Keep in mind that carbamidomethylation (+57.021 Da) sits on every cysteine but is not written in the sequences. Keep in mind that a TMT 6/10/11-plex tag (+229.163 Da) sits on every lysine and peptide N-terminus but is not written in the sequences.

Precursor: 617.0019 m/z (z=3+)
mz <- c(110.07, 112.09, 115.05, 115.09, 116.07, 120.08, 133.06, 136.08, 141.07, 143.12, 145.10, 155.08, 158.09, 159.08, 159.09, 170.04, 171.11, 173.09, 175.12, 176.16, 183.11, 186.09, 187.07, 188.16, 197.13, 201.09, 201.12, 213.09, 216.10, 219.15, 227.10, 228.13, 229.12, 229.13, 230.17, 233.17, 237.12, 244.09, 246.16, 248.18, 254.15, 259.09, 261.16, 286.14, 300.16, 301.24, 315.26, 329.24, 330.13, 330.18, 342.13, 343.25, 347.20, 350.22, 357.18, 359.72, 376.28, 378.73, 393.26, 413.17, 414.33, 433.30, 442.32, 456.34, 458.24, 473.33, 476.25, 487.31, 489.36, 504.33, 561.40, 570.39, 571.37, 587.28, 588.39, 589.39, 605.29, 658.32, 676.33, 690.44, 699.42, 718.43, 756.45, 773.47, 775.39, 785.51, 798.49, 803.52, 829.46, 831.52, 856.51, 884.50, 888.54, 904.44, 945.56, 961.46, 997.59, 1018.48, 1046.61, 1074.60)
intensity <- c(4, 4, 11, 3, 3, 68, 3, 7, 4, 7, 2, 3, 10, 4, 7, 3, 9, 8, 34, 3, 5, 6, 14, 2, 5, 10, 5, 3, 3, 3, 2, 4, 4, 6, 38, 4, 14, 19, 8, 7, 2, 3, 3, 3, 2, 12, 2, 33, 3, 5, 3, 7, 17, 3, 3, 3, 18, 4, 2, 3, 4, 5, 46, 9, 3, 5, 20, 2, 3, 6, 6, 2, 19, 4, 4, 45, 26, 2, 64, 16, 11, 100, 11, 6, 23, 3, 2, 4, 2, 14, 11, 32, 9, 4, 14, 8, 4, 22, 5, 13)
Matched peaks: 175.12 (y1+), 246.16 (y2+), 347.20 (y3+), 476.25 (y4+), 605.29 (y5+), 676.33 (y6+), 775.39 (y7+), 904.44 (y8+), 961.46 (y9+), 1018.48 (y10+), 329.24 (b1+), 442.32 (b2+), 589.39 (b3+), 718.43 (b4+), 831.52 (b5+), 888.54 (b6+), 945.56 (b7+), 1074.60 (b8+), 158.09 (y1-NH3+), 229.13 (y2-NH3+), 330.18 (y3-NH3+), 458.24 (y4-H2O+), 587.28 (y5-H2O+), 658.32 (y6-H2O+), 301.24 (a1+), 414.33 (a2+), 561.40 (a3+), 690.44 (a4+), 803.52 (a5+), 1046.61 (a8+), 115.05 (GG internal), 143.12 (IG-CO internal), 145.10 (TA-CO internal), 155.08 (TA-H2O internal), 159.08 (GE-CO internal), 171.11 (IG internal), 173.09 (TA internal), 187.07 (GE internal), 201.09 (AE internal), 201.12 (EV-CO internal), 228.13 (IGG internal), 229.12 (EV internal), 233.17 (LF-CO internal), 244.09 (GGE internal), 259.09 (EE internal), 261.16 (LF internal), 286.14 (GEV internal), 300.16 (EIG internal), 330.13 (AEE internal), 357.18 (EIGG internal), 112.09 (imm(R-NH3)), 120.08 (imm(F)), 230.17 (tag ion)
First choice: VLFEIGGEVAEETAR [very high, 99%]
Modified residues: only the fixed ones | Chemical formula: C79[13C]4H134N19[15N]O27 | Precursor error: +0.4 ppm | Cleavages seen: 14 of 14 | Protein: Large ribosomal subunit protein uL16 (rplP, Q31L14) | Species: Synechococcus elongatus | Stretches of unproven order: none
Probable second peptide in the scan: LIDQGQIFA/2 at m/z 617.36, with 237.12 (y2+), 456.34 (b2+), 571.37 (b3+), 699.42 (b4+), 756.45 (b5+), 884.50 (b6+), 997.59 (b7+)

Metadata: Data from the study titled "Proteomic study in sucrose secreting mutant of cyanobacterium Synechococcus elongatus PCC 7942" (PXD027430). The biological source of the sample is Synechococcus elongatus PCC 7942 = FACHB-805. Conditions of this sample: strain: PCC 7942. For digestion, trypsin was used. The data come from Q Exactive HF.